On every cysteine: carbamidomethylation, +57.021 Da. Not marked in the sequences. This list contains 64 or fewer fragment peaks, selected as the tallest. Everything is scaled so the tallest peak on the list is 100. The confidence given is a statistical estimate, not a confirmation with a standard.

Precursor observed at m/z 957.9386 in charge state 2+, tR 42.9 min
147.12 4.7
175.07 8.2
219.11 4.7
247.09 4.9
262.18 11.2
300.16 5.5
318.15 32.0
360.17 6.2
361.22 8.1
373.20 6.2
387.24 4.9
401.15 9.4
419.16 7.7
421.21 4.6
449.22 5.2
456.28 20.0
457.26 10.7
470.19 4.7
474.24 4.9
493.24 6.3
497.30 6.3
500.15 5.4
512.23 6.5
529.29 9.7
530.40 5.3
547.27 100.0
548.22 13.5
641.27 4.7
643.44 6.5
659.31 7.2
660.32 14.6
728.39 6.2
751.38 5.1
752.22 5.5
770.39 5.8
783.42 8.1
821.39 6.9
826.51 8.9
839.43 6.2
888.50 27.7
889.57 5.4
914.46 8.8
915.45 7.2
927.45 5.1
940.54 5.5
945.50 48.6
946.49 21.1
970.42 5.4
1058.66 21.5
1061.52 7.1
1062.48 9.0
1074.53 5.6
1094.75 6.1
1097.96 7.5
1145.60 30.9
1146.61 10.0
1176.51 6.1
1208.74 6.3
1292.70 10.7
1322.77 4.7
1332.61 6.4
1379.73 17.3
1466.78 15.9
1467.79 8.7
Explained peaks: 147.12 (y1 +K); 262.18 (y2 +D); 547.27 (y5 +PGM); 660.32 (y6 +L); 888.50 (y8 +PM); 945.50 (y9 +G); 1058.66 (y10 +L); 1145.60 (y11 +S); 1292.70 (y12 +F); 1379.73 (y13 +S); 1466.78 (y14 +S); 318.15 (b3 +TTD); 449.22 (b4 +M); 770.39 (b7 +SSF); 970.42 (b9 +SL); 529.29 (y5-H2O); 643.44 (y6-NH3); 927.45 (y9-H2O); 300.16 (b3-H2O); 752.22 (b7-H2O); 839.43 (b8-H2O); 175.07 (a2); 421.21 (a4); 548.22 (y5+i); 889.57 (y8+i); 946.49 (y9+i); 1146.61 (y11+i); 1467.79 (y14+i)
Assignment: TTDMSSFSLGPMLPGMDK, 99%
Formula: C81H131N19O28S3
Precursor mass error: +2.8 ppm
Cleavages seen: 12 of 17
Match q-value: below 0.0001
From protein: Uncharacterized protein (Nmar_1063, A9A4I1)
Location: 104-121
Measured neutral mass: 1913.863 Da
Order taken from the database: T1-D3, P11-M12, P14-M16

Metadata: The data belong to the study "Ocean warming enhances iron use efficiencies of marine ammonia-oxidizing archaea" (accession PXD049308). The sample analysed here came from Nitrosopumilus maritimus SCM1. Recorded for this sample: strain: SCM1; material: whole cells; medium: trace metal clean medium with 1 mM ammonia. Proteins were cut into peptides with trypsin. These spectra were measured on Orbitrap Fusion. The fragment scans are low resolution (about ±0.5 m/z).